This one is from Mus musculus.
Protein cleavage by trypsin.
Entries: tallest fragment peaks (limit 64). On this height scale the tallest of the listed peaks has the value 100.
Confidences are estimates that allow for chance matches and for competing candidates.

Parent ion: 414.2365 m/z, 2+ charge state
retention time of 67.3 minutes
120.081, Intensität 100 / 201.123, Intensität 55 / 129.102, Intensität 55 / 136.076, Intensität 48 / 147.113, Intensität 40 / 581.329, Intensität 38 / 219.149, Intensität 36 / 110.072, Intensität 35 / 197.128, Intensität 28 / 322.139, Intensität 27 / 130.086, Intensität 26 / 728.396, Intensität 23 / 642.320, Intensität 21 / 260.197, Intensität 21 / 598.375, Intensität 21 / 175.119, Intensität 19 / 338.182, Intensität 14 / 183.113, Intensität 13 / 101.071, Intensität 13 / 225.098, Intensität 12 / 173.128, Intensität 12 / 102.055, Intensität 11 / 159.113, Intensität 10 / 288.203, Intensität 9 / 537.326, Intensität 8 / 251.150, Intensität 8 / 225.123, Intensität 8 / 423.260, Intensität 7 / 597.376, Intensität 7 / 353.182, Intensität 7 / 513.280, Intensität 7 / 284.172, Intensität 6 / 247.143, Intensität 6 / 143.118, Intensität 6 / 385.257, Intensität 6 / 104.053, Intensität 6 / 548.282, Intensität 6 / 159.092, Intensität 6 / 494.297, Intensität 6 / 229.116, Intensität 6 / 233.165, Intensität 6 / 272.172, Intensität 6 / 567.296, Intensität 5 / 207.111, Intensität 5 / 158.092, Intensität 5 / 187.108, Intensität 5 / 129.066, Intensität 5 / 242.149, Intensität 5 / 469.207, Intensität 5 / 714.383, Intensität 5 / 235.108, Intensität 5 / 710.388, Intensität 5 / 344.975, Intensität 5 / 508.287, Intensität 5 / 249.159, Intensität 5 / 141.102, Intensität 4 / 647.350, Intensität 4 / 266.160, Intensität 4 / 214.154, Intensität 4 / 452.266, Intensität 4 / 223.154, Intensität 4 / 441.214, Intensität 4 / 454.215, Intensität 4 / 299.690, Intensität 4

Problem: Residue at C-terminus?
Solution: K, lysine.

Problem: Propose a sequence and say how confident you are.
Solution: VFSAYIK
Confidence: confident

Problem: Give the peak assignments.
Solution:
| m/z | ion |
|---|---|
| 120.081 | immonium F |
| 129.102 | y1-18 |
| 130.086 | y1-17 |
| 136.076 | immonium Y |
| 147.113 | y1 |
| 219.149 | a2 |
| 247.143 | b2 |
| 260.197 | y2 |
| 322.139 | internal SAY |
| 423.260 | y3 |
| 469.207 | internal FSAY |
| 494.297 | y4 |
| 581.329 | y5 |
| 710.388 | y6-18 |
| 728.396 | y6 |

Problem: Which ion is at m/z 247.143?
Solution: The peak at m/z 247.143 is b2: the first 2 residues (VF), charge 1+.

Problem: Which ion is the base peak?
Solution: m/z 120.081 is identified as immonium F, representing the immonium ion of phenylalanine.

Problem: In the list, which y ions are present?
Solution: y1, y2, y3, y4, y5 and y6.